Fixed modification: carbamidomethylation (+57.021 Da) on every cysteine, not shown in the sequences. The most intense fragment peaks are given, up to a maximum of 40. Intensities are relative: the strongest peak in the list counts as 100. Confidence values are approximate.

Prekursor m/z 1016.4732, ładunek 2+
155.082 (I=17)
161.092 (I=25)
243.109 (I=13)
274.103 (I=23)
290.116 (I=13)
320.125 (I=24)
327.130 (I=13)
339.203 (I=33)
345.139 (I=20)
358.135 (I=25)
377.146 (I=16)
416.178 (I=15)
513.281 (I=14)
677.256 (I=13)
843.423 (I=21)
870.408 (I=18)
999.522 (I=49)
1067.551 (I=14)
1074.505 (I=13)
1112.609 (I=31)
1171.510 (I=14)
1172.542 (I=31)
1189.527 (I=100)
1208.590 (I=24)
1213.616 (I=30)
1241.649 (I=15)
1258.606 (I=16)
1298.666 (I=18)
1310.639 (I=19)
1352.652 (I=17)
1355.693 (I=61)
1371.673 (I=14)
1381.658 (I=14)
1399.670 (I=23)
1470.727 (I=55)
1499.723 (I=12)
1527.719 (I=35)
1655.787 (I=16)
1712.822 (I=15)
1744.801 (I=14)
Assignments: 161.092 -> y2, 243.109 -> GGQ internal, 274.103 -> SEG internal, 320.125 -> b3, 327.130 -> QSE-H2O internal, 339.203 -> PLQ internal, 345.139 -> QSE internal, 358.135 -> GGQD internal, 377.146 -> b4, 677.256 -> b7, 843.423 -> y9, 999.522 -> y10, 1112.609 -> y11, 1171.510 -> b12-H2O, 1189.527 -> b12, 1241.649 -> y12, 1298.666 -> y13, 1355.693 -> y14, 1371.673 -> a14, 1381.658 -> b14-H2O, 1399.670 -> b14, 1470.727 -> y15, 1499.723 -> a15, 1527.719 -> b15, 1655.787 -> y17, 1712.822 -> y18
Suggested sequence: DGFGGQDGGELRPLQSEGAAA, confident, 99%
Modifications: none
Elemental formula: C84H130N26O33
Monoisotopic mass: 2030.9294 Da
Precursor error: +1.2 ppm
Matched intensity: 73%
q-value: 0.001
Protein match: Prolyl hydroxylase EGLN2 (EGLN2, Q96KS0)
Position in protein: 78-98
Taxon: Homo sapiens
Precursor neutral mass: 2030.932 Da
Peptide ends: one end was not made by the enzyme
Residues the ladder does not order: D1-F3, G5-Q6, P13-L14, S16-A19

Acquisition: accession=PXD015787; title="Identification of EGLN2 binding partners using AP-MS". Sample from Homo sapiens. Sample details: material: cell lysate GST pull-down; extract: GST affinity purification, tryptic peptides. The proteins were cleaved with trypsin. Which instrument and fragmentation? Q Exactive and HCD.